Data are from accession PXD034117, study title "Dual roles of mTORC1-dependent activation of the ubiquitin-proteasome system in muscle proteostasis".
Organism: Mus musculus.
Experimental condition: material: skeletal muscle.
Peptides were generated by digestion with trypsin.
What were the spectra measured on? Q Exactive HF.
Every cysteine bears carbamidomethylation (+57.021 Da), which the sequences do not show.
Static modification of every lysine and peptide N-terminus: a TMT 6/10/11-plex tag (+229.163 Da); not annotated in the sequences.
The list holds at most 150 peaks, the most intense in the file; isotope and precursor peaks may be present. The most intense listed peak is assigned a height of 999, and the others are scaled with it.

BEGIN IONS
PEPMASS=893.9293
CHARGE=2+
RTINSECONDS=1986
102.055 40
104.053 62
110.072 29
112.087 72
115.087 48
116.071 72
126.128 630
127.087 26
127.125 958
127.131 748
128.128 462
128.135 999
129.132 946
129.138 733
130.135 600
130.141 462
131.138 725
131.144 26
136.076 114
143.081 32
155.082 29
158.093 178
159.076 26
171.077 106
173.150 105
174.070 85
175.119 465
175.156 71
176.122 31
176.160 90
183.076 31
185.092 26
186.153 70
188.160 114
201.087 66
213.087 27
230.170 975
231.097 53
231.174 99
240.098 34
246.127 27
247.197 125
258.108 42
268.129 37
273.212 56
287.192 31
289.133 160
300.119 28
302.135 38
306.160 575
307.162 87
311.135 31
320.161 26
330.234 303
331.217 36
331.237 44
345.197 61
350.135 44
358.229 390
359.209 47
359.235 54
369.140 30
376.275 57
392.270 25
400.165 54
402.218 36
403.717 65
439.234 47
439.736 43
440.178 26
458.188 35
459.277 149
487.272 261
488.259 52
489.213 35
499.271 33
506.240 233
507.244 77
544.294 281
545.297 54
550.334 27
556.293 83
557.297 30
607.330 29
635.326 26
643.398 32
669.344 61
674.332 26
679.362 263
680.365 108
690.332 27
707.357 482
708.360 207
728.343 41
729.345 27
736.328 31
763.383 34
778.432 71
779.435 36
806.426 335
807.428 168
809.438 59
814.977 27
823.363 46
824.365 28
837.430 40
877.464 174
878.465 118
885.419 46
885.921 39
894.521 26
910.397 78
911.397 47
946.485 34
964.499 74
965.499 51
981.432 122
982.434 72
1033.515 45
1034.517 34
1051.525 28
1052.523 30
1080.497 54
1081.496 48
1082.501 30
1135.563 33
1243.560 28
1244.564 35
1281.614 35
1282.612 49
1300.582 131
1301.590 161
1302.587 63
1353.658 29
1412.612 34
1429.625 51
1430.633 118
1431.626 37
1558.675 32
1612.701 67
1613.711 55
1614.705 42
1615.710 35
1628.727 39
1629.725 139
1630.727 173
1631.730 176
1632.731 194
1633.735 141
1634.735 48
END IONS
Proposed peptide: QEGYVASSTEAEMR (prob. 0.99)
Modifications: only the fixed ones
Precursor error: +1.9 ppm
Explained intensity: 80%
Cleavages seen: 11 of 13
Source protein: Titin (Ttn, A2ASS6)
Protein positions: 346-359
Neutral mass: 1785.844 Da
Order not shown by the fragments: T9-E10, A11-E12
Identified fragments: 175.12 y1, 306.16 y2, 506.24 y4, 736.33 y6, 823.36 y7, 910.40 y8, 981.43 y9, 1080.50 y10, 1243.56 y11, 1300.58 y12, 1429.63 y13, 358.23 b1, 487.27 b2, 544.29 b3, 707.36 b4, 806.43 b5, 877.46 b6, 964.50 b7, 1051.53 b8, 1281.61 b10, 158.09 y1-NH3, 289.13 y2-NH3, 489.21 y4-NH3, 1412.61 y13-NH3, 690.33 b4-NH3, 946.49 b7-H2O, 1033.52 b8-H2O, 330.23 a1, 459.28 a2, 679.36 a4, 778.43 a5, 885.42 precursor-NH3^2+, 159.08 int. AS, 183.08 int. EA-H2O, 201.09 int. EA, 213.09 int. TE-H2O, 231.10 int. TE, 302.14 int. TEA, 320.16 int. GYV, 350.14 int. EGY, 102.06 immonium E, 104.05 immonium M, 112.09 immonium R-NH3, 136.08 immonium Y, 230.17 cleaved tag, 126.13 tag reporter, 127.13 tag reporter, 127.13 tag reporter, 128.13 tag reporter, 128.14 tag reporter, 129.13 tag reporter, 129.14 tag reporter, 130.14 tag reporter, 130.14 tag reporter, 131.14 tag reporter, 131.14 tag reporter, 176.12 y1 isotope, 231.17 cleaved tag isotope, 307.16 y2 isotope, 331.24 a1 isotope, 359.24 b1 isotope, 507.24 y4 isotope, 545.30 b3 isotope, 680.37 a4 isotope, 708.36 b4 isotope, 779.44 a5 isotope, 807.43 b5 isotope, 824.37 y7 isotope, 878.47 b6 isotope, 885.92 precursor-NH3^2+ isotope, 911.40 y8 isotope, 965.50 b7 isotope, 982.43 y9 isotope, 1034.52 b8-H2O isotope, 1052.52 b8 isotope, 1081.50 y10 isotope, 1082.50 y10 2nd isotope, 1244.56 y11 isotope, 1282.61 b10 isotope, 1301.59 y12 isotope, 1302.59 y12 2nd isotope